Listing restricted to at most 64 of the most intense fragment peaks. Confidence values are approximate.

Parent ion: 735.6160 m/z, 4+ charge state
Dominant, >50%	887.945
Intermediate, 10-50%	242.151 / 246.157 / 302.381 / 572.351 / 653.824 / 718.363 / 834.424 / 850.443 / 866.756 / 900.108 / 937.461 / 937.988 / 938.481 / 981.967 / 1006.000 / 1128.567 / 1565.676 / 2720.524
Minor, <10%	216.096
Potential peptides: {"IQTNNNPFHVPIEEQRGDYDLNAVR": "90%"}
Modified residues: none
Monoisotopic mass: 2938.4322 Da
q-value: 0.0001
From protein: Transcription factor p65 (Rela, Q04207)
Protein positions: 134-158
Protein's organism: Mus musculus
Measured neutral mass: 2938.435 Da
Peak identities: y5 572.35, y7 +YD 850.44, y11++ 653.82, y12++ +E 718.36, y15++ +PIE 887.95, y16++ +V 937.46, y17++ +H 1006.00, y23+++ 900.11, b2 +IQ 242.15, internal-TN 216.10

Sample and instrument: Sample organism: Mus musculus. Proteolysis: trypsin. Spectra were acquired by HCD fragmentation; the instrument was Orbitrap Exploris 480.